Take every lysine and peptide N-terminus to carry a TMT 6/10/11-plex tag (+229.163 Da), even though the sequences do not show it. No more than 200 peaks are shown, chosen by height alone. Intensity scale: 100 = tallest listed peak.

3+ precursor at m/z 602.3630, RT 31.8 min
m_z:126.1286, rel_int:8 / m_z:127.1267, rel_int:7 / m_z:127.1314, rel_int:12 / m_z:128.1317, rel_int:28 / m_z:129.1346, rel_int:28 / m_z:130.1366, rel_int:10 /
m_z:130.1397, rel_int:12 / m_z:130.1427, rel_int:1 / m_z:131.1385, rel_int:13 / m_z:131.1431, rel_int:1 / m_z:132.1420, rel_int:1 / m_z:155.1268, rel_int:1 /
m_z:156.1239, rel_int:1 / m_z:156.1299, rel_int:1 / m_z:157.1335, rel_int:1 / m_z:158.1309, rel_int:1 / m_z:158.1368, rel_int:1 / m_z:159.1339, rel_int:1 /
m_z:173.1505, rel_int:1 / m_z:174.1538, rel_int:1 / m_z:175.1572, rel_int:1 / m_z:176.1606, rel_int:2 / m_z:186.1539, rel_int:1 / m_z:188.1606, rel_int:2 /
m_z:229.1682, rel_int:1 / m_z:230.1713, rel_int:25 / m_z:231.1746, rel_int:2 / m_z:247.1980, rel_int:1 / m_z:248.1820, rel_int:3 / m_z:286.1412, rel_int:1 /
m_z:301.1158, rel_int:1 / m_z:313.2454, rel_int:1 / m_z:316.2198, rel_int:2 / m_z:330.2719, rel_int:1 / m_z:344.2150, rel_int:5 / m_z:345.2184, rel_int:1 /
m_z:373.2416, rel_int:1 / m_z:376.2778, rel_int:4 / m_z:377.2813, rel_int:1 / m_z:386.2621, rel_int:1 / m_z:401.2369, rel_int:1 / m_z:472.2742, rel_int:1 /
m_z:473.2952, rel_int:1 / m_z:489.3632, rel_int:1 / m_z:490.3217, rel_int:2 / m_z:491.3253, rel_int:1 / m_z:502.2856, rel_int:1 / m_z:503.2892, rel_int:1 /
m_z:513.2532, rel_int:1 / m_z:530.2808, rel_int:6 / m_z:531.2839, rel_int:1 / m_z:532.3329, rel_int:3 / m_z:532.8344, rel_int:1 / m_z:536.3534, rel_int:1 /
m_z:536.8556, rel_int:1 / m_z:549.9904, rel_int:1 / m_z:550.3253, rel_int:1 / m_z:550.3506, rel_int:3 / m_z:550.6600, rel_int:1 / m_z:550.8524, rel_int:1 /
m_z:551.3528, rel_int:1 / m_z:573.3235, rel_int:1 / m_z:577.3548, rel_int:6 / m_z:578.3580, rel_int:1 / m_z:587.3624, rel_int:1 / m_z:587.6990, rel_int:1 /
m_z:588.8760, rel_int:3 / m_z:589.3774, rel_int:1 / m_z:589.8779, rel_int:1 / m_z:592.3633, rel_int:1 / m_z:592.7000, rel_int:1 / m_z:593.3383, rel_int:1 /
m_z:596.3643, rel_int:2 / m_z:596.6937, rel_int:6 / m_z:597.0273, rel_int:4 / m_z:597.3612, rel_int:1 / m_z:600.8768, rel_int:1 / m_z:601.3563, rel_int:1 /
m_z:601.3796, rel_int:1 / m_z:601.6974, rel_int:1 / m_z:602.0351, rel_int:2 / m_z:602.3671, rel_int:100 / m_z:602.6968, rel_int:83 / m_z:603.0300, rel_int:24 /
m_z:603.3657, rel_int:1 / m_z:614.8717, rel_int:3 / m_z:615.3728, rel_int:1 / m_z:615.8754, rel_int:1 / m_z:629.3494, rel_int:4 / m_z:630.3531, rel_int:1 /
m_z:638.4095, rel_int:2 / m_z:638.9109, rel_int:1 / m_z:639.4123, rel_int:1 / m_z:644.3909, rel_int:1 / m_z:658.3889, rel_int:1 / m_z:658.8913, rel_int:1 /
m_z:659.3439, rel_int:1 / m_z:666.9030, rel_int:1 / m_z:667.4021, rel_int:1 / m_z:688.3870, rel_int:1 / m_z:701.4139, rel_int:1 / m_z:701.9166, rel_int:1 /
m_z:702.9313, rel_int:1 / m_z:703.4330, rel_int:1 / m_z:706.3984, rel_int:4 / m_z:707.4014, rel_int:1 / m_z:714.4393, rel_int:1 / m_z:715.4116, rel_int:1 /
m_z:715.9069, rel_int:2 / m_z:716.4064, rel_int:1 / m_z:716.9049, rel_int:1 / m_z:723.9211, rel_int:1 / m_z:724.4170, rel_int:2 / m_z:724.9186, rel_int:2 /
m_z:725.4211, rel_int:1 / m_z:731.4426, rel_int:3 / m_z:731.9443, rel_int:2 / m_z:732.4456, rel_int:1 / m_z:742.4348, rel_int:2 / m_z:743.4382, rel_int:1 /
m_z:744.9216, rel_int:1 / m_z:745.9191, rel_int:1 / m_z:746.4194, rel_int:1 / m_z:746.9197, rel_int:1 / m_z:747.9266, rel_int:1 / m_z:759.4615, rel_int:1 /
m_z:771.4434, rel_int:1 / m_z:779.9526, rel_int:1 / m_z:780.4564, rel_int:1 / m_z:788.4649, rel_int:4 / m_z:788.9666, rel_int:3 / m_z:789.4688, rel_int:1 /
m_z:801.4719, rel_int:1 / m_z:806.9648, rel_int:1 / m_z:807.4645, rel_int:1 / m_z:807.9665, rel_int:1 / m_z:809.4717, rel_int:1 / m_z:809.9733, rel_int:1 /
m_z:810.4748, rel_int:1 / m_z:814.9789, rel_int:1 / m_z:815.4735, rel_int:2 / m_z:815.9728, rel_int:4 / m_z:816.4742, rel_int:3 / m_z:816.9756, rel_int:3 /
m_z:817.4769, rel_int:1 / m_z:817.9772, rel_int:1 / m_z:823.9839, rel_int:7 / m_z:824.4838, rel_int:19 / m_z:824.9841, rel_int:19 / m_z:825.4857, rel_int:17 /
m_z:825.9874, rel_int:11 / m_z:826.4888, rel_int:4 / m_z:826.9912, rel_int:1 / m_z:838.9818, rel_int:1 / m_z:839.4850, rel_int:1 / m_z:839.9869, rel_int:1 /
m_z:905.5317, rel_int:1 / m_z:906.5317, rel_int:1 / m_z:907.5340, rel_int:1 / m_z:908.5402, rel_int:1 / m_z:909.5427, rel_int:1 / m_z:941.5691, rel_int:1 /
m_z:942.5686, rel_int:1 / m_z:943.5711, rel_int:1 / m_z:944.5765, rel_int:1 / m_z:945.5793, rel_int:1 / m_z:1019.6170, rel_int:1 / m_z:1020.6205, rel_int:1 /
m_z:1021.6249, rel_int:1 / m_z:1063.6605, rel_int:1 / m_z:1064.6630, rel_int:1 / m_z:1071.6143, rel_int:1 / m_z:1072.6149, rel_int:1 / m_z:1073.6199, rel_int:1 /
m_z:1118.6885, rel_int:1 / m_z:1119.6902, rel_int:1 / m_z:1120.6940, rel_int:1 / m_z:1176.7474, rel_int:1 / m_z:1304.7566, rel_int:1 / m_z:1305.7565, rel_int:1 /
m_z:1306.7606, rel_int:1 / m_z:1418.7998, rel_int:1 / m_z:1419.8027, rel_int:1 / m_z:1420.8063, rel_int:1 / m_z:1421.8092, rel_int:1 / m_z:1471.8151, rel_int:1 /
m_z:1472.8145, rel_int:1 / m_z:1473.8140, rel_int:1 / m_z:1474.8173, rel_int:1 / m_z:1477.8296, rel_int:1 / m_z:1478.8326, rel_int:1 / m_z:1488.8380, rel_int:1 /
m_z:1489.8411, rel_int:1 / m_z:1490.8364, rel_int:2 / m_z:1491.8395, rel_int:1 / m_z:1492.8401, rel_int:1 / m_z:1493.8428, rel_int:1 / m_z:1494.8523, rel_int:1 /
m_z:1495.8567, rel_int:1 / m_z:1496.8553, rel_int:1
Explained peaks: y1 +K (376.28); y2 +N (490.32); y3 +S (577.35); y4 +E (706.40); y5 +K (1063.66); y5²⁺ (532.33); y6 +I (1176.75); y6²⁺ (588.88); y7²⁺ +V (638.41); y8²⁺ +E (702.93); y9²⁺ +G (731.44); b1 +N (344.22); b2 +G (401.24); b3 +E (530.28); b4 +V (629.35); b5 +I (742.43); b6²⁺ +K (550.35); b7²⁺ +E (614.87); b8²⁺ +S (658.39); b9²⁺ +N (715.41); y2-NH3 (473.30); y4-H2O (688.39); b3-NH3 (513.25); b5-H2O (724.42); a1 (316.22); a2 (373.24); a3 (502.29); a4 (601.36); a5 (714.44); parent-H2O³⁺ (596.36); parent-NH3³⁺ (596.69); parent³⁺ (602.37); int GEV (286.14); tag ion (230.17); tag reporter (126.13); tag reporter (127.13); tag reporter (127.13); tag reporter (128.13); tag reporter (129.13); tag reporter (130.14); tag reporter (130.14); tag reporter (130.14); tag reporter (131.14); tag reporter (131.14); tag reporter isotope (132.14); tag ion isotope (231.17); b1 isotope (345.22); y1 isotope (377.28); y2 isotope (491.33); a3 isotope (503.29); b3 isotope (531.28); y5²⁺ isotope (532.83); b6²⁺ isotope (550.85); b6²⁺ 2nd isotope (551.35); y3 isotope (578.36); y6²⁺ isotope (589.38); y6²⁺ 2nd isotope (589.88); parent-NH3³⁺ isotope (597.03); parent-NH3³⁺ 2nd isotope (597.36); parent³⁺ isotope (602.70); parent³⁺ 2nd isotope (603.03); parent³⁺ 3rd isotope (603.37); b7²⁺ isotope (615.37); b7²⁺ 2nd isotope (615.88); b4 isotope (630.35); y7²⁺ isotope (638.91); y7²⁺ 2nd isotope (639.41); b8²⁺ isotope (658.89); y8²⁺ isotope (703.43); y4 isotope (707.40); b9²⁺ isotope (715.91); b9²⁺ 2nd isotope (716.41); b9²⁺ 3rd isotope (716.90); b5-H2O isotope (725.42); y9²⁺ isotope (731.94); y9²⁺ 2nd isotope (732.45); b5 isotope (743.44); y5 isotope (1064.66)
Likeliest peptide: NGEVIKESNK
Certainty: 99%
Modifications: only the fixed ones
Monoisotopic mass: 1804.0663 Da
Error: +0.5 ppm
Explained intensity: 75%
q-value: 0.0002
Precursor neutral mass: 1804.067 Da
Stretches of unproven order: none

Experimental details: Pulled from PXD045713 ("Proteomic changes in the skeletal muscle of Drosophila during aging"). The sample is from Drosophila melanogaster. Sample conditions: run type: fraction series; strain: w1118; material: thorax (skeletal muscle), male; mixed conditions: age 1 week and 8 weeks; fraction: 15. The protease here was trypsin. Spectra were recorded on Orbitrap Fusion using HCD fragmentation.